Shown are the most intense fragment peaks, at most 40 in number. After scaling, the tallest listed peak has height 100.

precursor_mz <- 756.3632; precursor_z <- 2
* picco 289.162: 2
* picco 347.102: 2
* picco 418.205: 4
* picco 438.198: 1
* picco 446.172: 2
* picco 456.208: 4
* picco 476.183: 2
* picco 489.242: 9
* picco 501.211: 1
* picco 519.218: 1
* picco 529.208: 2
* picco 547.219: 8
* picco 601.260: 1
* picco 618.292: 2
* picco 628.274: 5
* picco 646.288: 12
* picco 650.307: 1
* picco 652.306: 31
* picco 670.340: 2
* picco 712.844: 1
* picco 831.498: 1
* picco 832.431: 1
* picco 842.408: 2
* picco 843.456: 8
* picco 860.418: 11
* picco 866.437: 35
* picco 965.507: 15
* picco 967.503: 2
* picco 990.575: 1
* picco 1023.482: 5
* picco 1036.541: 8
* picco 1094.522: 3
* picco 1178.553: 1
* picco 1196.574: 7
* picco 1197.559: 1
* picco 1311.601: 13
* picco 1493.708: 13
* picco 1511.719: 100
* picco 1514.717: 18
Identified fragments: 289.162 (y2+); 347.102 (int(DC[+57.0215]A)); 418.205 (y3+); 446.172 (int(DC[+57.0215]AV)); 476.183 (b4+); 489.242 (y4+); 529.208 (b5-H2O+); 547.219 (b5+); 618.292 (a6+); 628.274 (b6-H2O+); 646.288 (b6+); 652.306 (y5+); 712.844 (y11++); 842.408 (b7-H2O+); 860.418 (b7+); 866.437 (y6+); 965.507 (y7+); 1023.482 (b8+); 1036.541 (y8+); 1094.522 (b9+); 1178.553 (y9-H2O+); 1196.574 (y9+); 1311.601 (y10+); 1511.719 (precursor+)
Hits:
- SLDC[+57.0215]AVK[+86.0368]YAENR 90%
Calculated mass: 1510.7086 Da
Error: +2.2 ppm
Share of listed intensity explained: 83%
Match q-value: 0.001
Precursor neutral mass: 1510.712 Da

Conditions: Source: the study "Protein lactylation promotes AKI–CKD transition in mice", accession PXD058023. The analysed material came from Mus musculus. The sample: material: kidney. Digestion of the proteins employed trypsin. Measured on timsTOF Pro. Where isotope peaks gave a fragment's charge, it was converted to its singly charged m/z.